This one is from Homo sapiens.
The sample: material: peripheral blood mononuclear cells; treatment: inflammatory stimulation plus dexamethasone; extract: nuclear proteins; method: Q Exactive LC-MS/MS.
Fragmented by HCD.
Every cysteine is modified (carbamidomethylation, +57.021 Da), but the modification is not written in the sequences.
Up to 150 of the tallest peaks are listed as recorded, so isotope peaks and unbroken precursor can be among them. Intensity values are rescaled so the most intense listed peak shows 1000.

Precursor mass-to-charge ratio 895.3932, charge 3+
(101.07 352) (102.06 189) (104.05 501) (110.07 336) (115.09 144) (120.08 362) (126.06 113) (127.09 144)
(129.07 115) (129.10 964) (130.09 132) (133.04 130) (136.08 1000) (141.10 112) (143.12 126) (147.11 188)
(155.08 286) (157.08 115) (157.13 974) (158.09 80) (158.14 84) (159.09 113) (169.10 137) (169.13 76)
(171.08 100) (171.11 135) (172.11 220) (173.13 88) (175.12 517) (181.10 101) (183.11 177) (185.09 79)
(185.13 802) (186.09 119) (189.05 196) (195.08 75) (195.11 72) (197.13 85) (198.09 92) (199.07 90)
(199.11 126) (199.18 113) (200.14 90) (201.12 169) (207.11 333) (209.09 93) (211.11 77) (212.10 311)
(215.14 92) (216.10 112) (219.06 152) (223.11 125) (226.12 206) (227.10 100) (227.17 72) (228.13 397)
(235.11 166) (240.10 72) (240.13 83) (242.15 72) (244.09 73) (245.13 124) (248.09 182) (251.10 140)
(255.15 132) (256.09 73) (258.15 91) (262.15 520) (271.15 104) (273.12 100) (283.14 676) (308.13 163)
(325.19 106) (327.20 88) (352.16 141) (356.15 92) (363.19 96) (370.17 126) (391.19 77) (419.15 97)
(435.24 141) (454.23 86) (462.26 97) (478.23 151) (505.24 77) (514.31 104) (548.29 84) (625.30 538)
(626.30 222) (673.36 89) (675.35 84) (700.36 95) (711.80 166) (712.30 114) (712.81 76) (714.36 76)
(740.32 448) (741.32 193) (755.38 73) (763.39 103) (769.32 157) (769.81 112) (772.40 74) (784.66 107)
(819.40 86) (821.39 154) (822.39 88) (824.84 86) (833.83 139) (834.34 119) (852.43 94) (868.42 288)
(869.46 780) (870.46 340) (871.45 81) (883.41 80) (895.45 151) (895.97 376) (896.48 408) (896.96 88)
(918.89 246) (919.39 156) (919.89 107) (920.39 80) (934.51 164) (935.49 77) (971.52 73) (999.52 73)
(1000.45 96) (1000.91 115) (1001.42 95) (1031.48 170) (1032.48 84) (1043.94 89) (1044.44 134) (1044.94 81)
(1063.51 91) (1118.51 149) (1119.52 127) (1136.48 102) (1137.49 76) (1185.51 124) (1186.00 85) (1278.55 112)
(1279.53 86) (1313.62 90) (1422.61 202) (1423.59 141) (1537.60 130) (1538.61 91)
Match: AIMPGQSYGLEDGSCSYKDFSESR
Posterior probability: 99%
Close rivals: none found
Formula: C113H170N30O42S2
Error: +1.8 ppm
Matched intensity: 43%
Bonds covered: 17 of 23
Protein's organism: Homo sapiens
Explained peaks: 101.07 = imm Q | 102.06 = imm E | 104.05 = imm M | 120.08 = imm F | 133.04 = imm C(cam) | 136.08 = imm Y | 157.13 = a2 | 158.09 = y1-NH3 | 158.14 = a2 isotope | 175.12 = y1 | 185.13 = b2 | 245.13 = y2-NH3 | 262.15 = y2 | 273.12 = int(GQS) | 283.14 = int(PGQ) | 308.13 = int(SYG) | 370.17 = int(PGQS) | 391.19 = y3 | 478.23 = y4 | 625.30 = y5 | 626.30 = y5 isotope | 711.80 = y12++ | 712.30 = y12++ isotope | 712.81 = y12++ 2nd isotope | 740.32 = y6 | 741.32 = y6 isotope | 769.32 = y13++ | 824.84 = y14-H2O++ | 833.83 = y14++ | 834.34 = y14++ isotope | 868.42 = y7 | 918.89 = y16++ | 919.39 = y16++ isotope | 919.89 = y16++ 2nd isotope | 920.39 = y16++ 3rd isotope | 1031.48 = y8 | 1032.48 = y8 isotope | 1043.94 = y18++ | 1044.44 = y18++ isotope | 1044.94 = y18++ 2nd isotope | 1118.51 = y9 | 1119.52 = y9 isotope | 1136.48 = y20++ | 1278.55 = y10 | 1422.61 = y12